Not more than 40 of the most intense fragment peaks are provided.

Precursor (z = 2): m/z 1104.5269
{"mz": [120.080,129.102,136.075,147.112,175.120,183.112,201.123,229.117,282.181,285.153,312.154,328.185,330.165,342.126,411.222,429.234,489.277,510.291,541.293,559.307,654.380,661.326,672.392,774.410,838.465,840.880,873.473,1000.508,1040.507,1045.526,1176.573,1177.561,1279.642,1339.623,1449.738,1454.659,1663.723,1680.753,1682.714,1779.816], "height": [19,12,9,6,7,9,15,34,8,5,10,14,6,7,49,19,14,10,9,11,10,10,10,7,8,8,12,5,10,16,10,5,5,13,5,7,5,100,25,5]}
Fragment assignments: 175.120 (y1 +R) | 489.277 (y4 +LNS) | 661.326 (y6 +GD) | 774.410 (y7 +I) | 873.473 (y8 +V) | 1045.526 (y10 +GD) | 1176.573 (y11 +M) | 1339.623 (y12 +Y) | 1454.659 (y13 +D) | 1680.753 (y15 +PE) | 840.880 (y15(2+)) | 1779.816 (y16 +V) | 229.117 (b2 +VE) | 328.185 (b3 +V) | 429.234 (b4 +T) | 1663.723 (y15-17) | 411.222 (b4-18) | 510.291 (b5-18) | 201.123 (a2) | 312.154 (int EVT-18) | 330.165 (int EVT) | 342.126 (int PED) | 136.075 (immonium Y)
Ranking:
1) VEVTVPEDYMGDVIGDLNSR | very high
PTMs: none
Elemental formula: C94H150N24O35S
Calculated mass: 2207.0416 Da
Precursor mass error: -1.1 ppm
Intensity explained: 71%
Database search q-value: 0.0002
Residues whose order the peaks leave open: V1-E2, P6-E7, G11-D12, G15-D16, L17-S19

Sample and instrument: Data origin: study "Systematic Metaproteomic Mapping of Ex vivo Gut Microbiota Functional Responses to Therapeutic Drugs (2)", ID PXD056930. The digesting enzyme was trypsin. Instrument: Orbitrap Exploris 480 (fragmentation by HCD).